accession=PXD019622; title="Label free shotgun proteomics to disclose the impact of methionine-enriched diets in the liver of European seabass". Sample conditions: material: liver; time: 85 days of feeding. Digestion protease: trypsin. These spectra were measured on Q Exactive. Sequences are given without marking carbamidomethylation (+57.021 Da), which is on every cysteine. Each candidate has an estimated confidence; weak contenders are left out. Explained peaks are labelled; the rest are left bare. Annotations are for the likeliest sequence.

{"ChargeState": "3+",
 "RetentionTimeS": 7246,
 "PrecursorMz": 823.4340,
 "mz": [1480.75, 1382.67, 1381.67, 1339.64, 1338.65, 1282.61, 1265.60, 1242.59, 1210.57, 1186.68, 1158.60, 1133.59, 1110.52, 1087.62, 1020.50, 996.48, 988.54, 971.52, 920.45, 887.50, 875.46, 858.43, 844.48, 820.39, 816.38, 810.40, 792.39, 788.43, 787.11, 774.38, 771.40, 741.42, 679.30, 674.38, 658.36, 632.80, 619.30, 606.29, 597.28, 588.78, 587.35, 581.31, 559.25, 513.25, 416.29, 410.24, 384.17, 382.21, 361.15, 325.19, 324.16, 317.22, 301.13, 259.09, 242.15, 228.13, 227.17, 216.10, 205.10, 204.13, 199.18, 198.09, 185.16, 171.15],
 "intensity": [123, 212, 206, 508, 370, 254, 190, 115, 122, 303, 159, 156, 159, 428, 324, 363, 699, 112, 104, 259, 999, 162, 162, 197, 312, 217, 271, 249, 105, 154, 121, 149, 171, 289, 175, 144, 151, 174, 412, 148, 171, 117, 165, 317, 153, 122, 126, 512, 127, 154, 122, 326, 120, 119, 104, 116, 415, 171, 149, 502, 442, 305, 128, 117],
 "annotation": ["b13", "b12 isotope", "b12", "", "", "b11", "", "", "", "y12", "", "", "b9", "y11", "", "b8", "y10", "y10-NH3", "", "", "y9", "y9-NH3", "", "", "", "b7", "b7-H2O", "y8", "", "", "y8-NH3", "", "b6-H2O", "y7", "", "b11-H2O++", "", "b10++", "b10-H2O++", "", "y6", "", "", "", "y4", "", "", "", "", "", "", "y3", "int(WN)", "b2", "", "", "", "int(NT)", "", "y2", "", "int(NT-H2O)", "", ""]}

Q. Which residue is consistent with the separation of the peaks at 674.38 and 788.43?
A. The match is asparagine (N): gap 114.05, residue mass 114.04.

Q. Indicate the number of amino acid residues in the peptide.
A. Residues: 23.

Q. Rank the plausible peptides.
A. EELHSTLWNTAVVISNSGNVLGK
P(correct): 99%

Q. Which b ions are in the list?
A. b2, b7, b8, b9, b10, b11, b12 and b13.

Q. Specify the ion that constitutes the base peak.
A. What appears at m/z 875.46 is y9, namely the last 9 residues (SNSGNVLGK), charge 1+.

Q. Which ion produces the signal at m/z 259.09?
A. The peak at m/z 259.09 is assigned to b2, which represents the first 2 residues (EE), charge 1+.